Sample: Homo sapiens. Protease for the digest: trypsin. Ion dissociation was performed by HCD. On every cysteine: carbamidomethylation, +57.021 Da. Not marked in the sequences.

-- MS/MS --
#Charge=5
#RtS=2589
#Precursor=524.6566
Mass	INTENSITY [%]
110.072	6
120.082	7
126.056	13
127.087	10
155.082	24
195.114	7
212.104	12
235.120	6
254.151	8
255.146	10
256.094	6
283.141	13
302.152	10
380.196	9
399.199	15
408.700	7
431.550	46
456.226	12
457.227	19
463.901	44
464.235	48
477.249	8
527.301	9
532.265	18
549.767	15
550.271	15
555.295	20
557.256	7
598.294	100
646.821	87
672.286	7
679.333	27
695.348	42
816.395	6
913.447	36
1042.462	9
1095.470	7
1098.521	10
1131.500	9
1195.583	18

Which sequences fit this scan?
GPFPGVSTDDSAVPPPGGAPHFGHYR
Estimated confidence: near certain, 99%
Not ruled out: none in contention

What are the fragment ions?
y4 = 532.265; y5 +F = 679.333; y6 +H = 816.395; y6++ = 408.700; y7 +P = 913.447; y7++ = 457.227; y10 +GGA = 1098.521; y10++ = 549.767; y11 +P = 1195.583; y11++ = 598.294; y12++ +P = 646.821; y12+++ = 431.550; y13++ +P = 695.348; y13+++ = 463.901; b2 +GP = 155.082; b3 +F = 302.152; b5 +PG = 456.226; b6 +V = 555.295; b12 = 1131.500; a2 = 127.087; a6 = 527.301; internal PP = 195.114; internal PGG = 212.104; internal PH = 235.120; internal PGV = 254.151; internal PGGA = 283.141; internal PPGGA = 380.196; internal PPPGGA = 477.249; internal PGVSTD = 557.256; immonium H = 110.072; immonium F = 120.082; y13+++ M+1 = 464.235; y10++ M+1 = 550.271

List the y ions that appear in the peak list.
y4, y5, y6, y7, y10, y11, y12 and y13.

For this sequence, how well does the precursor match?
With a calculated m/z of 524.6533, the error comes to +6.2 ppm.

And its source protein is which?
E3 ubiquitin-protein ligase ZNRF1 (ZNRF1, Q8ND25), residues 13 to 38.